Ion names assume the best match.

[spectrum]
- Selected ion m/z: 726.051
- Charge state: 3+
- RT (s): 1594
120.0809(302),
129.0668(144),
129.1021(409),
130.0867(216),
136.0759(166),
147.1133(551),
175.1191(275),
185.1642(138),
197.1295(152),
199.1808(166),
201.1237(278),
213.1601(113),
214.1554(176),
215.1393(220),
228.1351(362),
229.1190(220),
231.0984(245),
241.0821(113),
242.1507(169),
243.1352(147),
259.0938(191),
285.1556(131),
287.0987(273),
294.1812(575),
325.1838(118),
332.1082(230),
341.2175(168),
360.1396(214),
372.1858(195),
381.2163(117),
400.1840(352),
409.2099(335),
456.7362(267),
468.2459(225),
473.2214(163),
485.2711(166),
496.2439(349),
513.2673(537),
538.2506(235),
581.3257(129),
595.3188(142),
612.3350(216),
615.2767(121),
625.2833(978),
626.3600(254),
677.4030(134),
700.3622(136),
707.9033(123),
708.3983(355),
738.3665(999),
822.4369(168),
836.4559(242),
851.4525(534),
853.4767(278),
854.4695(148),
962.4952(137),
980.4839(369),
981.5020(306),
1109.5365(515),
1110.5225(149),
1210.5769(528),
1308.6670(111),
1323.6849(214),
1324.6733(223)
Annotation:
147.1133 → y1 +K
294.1812 → y2 +F
409.2099 → y3 +D
538.2506 → y4 +E
625.2833 → y5 +S
738.3665 → y6 +L
851.4525 → y7 +I
980.4839 → y8 +E
1109.5365 → y9 +E
1210.5769 → y10 +T
1323.6849 → y11 +L
229.1190 → b2 +ID
400.1840 → b4 +GN
513.2673 → b5 +L
626.3600 → b6 +L
853.4767 → b8 +VQ
129.1021 → y1-H2O
130.0867 → y1-NH3
962.4952 → y8-H2O
496.2439 → b5-NH3
708.3983 → b7-NH3
836.4559 → b8-NH3
1308.6670 → b12-NH3
201.1237 → a2
372.1858 → a4
485.2711 → a5
185.1642 → internal LV-CO
197.1295 → internal LT-H2O
213.1601 → internal LV
214.1554 → internal QL-CO
215.1393 → internal LT
228.1351 → internal NL
231.0984 → internal TE
241.0821 → internal EE-H2O
242.1507 → internal QL
243.1352 → internal EI
259.0938 → internal EE
285.1556 → internal GNL
287.0987 → internal DGN
332.1082 → internal SED
341.2175 → internal NLL
360.1396 → internal TEE
473.2214 → internal LTEE
120.0809 → F immonium
First choice: IDGNLLVQLTEEILSEDFK 0.99
Molecular formula: C97H158N22O34; Share of listed intensity explained: 79%; Backbone bonds with an ion: 15 of 18; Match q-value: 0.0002; Precursor neutral mass: 2175.131 Da; Residues the ladder does not order: I1-D2, G3-N4, V7-Q8

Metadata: Single run from the rat cardiomyoblast cell line H9c2, labelled GA. Recorded for this sample: strain: H9c2. The peptides come from proteins digested with trypsin. Precursor fragmentation: HCD.